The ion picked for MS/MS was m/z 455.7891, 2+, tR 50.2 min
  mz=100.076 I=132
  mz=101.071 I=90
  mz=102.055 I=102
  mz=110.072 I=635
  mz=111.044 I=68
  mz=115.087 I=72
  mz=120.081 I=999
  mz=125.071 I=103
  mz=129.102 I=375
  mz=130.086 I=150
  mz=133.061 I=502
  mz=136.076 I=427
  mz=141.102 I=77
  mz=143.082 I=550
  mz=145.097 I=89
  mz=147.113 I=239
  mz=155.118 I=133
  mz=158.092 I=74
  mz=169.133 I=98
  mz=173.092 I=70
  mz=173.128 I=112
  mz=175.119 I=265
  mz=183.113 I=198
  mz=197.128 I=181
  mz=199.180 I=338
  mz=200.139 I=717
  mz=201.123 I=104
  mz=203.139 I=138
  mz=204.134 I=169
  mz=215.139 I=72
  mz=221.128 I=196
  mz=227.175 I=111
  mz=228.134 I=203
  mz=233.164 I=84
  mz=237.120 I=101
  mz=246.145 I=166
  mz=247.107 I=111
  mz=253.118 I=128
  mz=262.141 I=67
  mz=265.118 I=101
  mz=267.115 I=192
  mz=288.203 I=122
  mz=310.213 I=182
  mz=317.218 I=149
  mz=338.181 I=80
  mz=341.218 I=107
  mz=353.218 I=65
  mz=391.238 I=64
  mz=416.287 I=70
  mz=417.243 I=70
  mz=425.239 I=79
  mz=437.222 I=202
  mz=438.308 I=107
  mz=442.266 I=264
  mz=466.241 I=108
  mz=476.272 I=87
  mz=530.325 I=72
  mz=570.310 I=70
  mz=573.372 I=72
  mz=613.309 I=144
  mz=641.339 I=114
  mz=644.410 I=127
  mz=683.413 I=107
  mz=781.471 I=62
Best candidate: NLLKPVLN
Confidence in the match: likely
Ions assigned: 133.061 (y1), 246.145 (y2), 442.266 (y4), 228.134 (b2), 341.218 (b3), 425.239 (y4-17), 200.139 (a2)

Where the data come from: Organism(s): Drosophila melanogaster. Digest: trypsin. The instrument was Q Exactive, and the fragmentation method was HCD.